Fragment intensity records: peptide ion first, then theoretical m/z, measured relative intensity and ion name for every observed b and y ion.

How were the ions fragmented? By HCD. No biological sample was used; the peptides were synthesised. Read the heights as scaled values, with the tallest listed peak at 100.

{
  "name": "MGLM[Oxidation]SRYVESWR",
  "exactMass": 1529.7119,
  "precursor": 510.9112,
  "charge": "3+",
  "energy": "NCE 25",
  "mz": [189.069,302.153,346.665,361.198,428.196,448.230,477.730,541.773,542.252,577.273,615.290,671.832,676.341,700.343],
  "rel_int": [17.0,2.0,1.0,2.0,2.0,5.0,4.0,7.0,1.0,6.0,15.0,100.0,4.0,100.0],
  "annotation": ["b2","b3","b6++","y2","b7++","y3","b8++","y8++","b9++","y4","y9++","y10++","y5","y11++"]
}

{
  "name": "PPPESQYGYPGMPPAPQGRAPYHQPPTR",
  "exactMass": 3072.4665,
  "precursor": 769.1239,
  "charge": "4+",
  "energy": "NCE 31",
  "mz": [175.119,195.113,373.219,421.208,470.272,502.264,508.240,525.943,558.294,590.645,598.331,636.299,640.336,685.683,735.390,752.892,788.411,799.362,836.937,856.384,885.463,950.984,979.494,1019.447,1028.021,1173.521,1304.562],
  "rel_int": [5.0,1.0,2.0,7.0,9.0,5.0,3.0,1.0,5.0,82.0,2.0,8.0,1.0,2.0,1.0,21.0,8.0,6.0,57.0,15.0,100.0,4.0,12.0,21.0,23.0,12.0,7.0],
  "annotation": ["y1","b2","y3","b4","y4","y13+++","b5","y14+++","y15+++","y16+++","y5","b6","y11++","y19+++","y6","y13++","y14++","b7","y15++","b8","y16++","y17++","y18++","b9","y19++","b11","b12"]
}

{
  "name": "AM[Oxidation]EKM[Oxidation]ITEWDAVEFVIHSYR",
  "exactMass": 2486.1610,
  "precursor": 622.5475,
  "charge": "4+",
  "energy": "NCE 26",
  "mz": [175.119,219.080,281.640,338.182,368.672,419.196,425.214,461.251,483.717,507.921,525.772,562.273,575.306,576.757,610.825,634.270,668.338,675.357,736.337,761.378,774.426,825.899,837.384,921.494,966.427,1050.537],
  "rel_int": [4.0,5.0,4.0,4.0,5.0,32.0,7.0,22.0,13.0,14.0,26.0,29.0,34.0,5.0,57.0,16.0,100.0,22.0,23.0,92.0,15.0,40.0,14.0,19.0,31.0,20.0],
  "annotation": ["y1","b2","y4++","y2","b6++","b7++","y3","y7++","b8++","y12+++","y8++","y4","y9++","b9++","y10++","b10++","y11++","y5","b6","y12++","y6","y13++","b7","y7","b8","y8"]
}

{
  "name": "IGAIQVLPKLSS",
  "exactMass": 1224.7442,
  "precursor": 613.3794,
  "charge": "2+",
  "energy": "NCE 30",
  "mz": [106.050,171.113,193.082,242.150,306.166,355.234,434.261,436.266,483.293,492.808,531.314,582.361,644.398,695.445,743.466,871.525,920.593,984.609,1033.677,1055.646,1112.667],
  "rel_int": [6.0,25.0,11.0,92.0,2.0,15.0,8.0,4.0,14.0,3.0,100.0,21.0,41.0,9.0,26.0,24.0,3.0,5.0,3.0,2.0,7.0],
  "annotation": ["y1","b2","y2","b3","y3","b4","y4","y8++","b5","y9++","y5","b6","y6","b7","y7","y8","b9","y9","b10","y10","y11"]
}

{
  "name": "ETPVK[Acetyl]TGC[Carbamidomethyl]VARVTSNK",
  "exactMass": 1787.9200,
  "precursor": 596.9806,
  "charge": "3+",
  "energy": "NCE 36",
  "mz": [147.113,231.098,261.156,348.188,449.235,517.774,546.285,548.304,596.809,681.862,698.372,704.405,731.396,775.442,779.922,874.510,1034.541,1091.563,1192.610,1362.716],
  "rel_int": [24.0,17.0,16.0,13.0,9.0,3.0,24.0,3.0,75.0,100.0,4.0,4.0,31.0,15.0,30.0,11.0,10.0,38.0,39.0,10.0],
  "annotation": ["y1","b2","y2","y3","y4","y9++","y10++","y5","y11++","y12++","b6","y6","y13++","y7","y14++","y8","y9","y10","y11","y12"]
}

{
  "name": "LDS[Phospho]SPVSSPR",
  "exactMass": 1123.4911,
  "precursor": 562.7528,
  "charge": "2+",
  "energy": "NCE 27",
  "mz": [175.119,229.118,272.172,321.682,359.204,365.198,396.117,446.236,483.149,506.211,545.304,642.357,679.270,729.389,896.387,1011.414],
  "rel_int": [3.0,25.0,11.0,24.0,17.0,2.0,7.0,28.0,1.0,2.0,13.0,100.0,2.0,17.0,18.0,11.0],
  "annotation": ["y1","b2","y2","y6++","y3","y7++","b3","y4","b4","y9++","y5","y6","b6","y7","y8","y9"]
}

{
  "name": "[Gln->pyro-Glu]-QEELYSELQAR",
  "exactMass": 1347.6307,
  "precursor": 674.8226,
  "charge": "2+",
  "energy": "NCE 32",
  "mz": [175.119,241.082,246.156,370.124,374.215,433.722,483.209,487.299,616.341,646.272,703.373,733.304,866.437,979.521],
  "rel_int": [8.0,25.0,11.0,57.0,14.0,1.0,25.0,22.0,18.0,4.0,100.0,1.0,67.0,6.0],
  "annotation": ["y1","b2","y2","b3","y3","y7++","b4","y4","y5","b5","y6","b6","y7","y8"]
}